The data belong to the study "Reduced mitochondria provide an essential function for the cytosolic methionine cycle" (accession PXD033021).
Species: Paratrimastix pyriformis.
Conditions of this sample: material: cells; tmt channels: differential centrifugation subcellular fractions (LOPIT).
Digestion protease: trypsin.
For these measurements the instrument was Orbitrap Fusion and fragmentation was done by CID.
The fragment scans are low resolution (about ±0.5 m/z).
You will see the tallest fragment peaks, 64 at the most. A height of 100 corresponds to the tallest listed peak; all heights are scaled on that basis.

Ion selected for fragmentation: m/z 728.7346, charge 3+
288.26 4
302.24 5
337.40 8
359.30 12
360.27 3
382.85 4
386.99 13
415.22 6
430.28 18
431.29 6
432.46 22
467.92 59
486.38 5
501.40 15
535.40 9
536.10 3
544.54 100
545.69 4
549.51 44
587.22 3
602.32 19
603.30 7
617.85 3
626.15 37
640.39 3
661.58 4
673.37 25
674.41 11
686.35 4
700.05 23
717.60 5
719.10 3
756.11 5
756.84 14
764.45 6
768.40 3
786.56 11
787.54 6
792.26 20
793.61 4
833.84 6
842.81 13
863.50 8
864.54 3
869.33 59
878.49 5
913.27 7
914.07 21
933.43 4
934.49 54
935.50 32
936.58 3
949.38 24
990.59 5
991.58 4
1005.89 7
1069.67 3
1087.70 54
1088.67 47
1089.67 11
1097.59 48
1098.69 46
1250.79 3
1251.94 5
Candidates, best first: {"(+229.16)-INFC(+57.02)VAYPGFIATAAALR": "99%"}
PTMs: a TMT 6/10/11-plex tag on the N-terminus and carbamidomethylation on C4; Chemical formula: C99[13C]4H159N24[15N]O25S; Intensity explained: 70%; Bonds covered: 13 of 17
Matched peaks: 288.26 y2, 337.40 y7++, 359.30 y3, 360.27 y3 iso1, 430.28 y4, 431.29 y4 iso1, 432.46 b5++, 501.40 y5, 535.40 y11-H2O++, 544.54 y11++, 549.51 b7++, 602.32 y6, 603.30 y6 iso1, 626.15 y12++ or b9++, 661.58 y13++, 673.37 y7, 674.41 y7 iso1, 700.05 b10++, 756.84 b11++, 764.45 b4, 768.40 y8-H2O, 786.56 y8, 787.54 y8 iso1, 792.26 b12++, 842.81 b13++, 863.50 b5, 933.43 y9, 934.49 b6, 935.50 b6 iso1, 949.38 b16++, 990.59 y10, 991.58 y10 iso1, 1087.70 y11, 1088.67 y11 iso1, 1097.59 b7, 1250.79 y12